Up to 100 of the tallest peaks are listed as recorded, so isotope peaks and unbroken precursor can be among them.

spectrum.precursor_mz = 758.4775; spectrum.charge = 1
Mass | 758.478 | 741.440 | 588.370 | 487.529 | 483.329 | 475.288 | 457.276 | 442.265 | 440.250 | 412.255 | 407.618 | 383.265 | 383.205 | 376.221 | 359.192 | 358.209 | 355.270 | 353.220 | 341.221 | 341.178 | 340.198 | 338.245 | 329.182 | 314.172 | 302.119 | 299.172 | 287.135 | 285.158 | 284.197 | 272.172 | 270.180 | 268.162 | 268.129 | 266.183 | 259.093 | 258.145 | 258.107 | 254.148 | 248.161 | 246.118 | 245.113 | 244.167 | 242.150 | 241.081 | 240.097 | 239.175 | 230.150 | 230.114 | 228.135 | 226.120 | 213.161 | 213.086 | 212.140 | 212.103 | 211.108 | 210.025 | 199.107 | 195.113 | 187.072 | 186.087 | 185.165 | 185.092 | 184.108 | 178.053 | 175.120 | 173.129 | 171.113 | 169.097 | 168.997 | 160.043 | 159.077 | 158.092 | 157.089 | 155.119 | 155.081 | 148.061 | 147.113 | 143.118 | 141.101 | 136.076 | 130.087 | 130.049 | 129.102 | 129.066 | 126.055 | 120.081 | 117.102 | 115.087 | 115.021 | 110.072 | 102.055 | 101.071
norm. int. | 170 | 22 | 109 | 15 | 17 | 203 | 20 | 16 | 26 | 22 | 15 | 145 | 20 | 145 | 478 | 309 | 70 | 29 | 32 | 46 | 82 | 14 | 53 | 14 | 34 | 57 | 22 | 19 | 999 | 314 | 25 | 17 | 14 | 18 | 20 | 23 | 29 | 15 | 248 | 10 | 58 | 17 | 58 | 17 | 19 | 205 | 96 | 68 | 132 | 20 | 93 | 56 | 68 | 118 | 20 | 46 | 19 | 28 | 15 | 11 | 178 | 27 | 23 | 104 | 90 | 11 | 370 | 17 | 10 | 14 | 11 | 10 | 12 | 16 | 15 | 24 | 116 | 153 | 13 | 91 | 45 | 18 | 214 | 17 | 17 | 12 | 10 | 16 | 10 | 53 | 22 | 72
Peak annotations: immonium Q = 101.071, y1-18 = 129.102, a2 = 143.118, y1 = 147.113, b2 = 171.113, y2-18 = 230.150, y2 = 248.161, b3 = 284.197, internal VQT = 329.182, internal LVQ = 341.221, a4 = 355.270, y3-18 = 358.209, y3 = 376.221, b4 = 383.265, internal LVQT = 442.265, y4-18 = 457.276, y4 = 475.288, y5 = 588.370, prec = 758.478
Rank 1: GILVQTK (prob. 0.98)
Modifications: none
Elemental formula: C34H63N9O10
Mass error: +0.6 ppm
Explained intensity: 51%
Backbone bonds with an ion: 5 of 6
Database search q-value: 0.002

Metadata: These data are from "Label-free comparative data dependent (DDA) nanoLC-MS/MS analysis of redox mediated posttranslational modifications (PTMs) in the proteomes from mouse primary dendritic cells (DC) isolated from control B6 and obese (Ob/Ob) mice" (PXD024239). Species of origin: Mus musculus. Protease used: trypsin. Spectra from Q Exactive HF.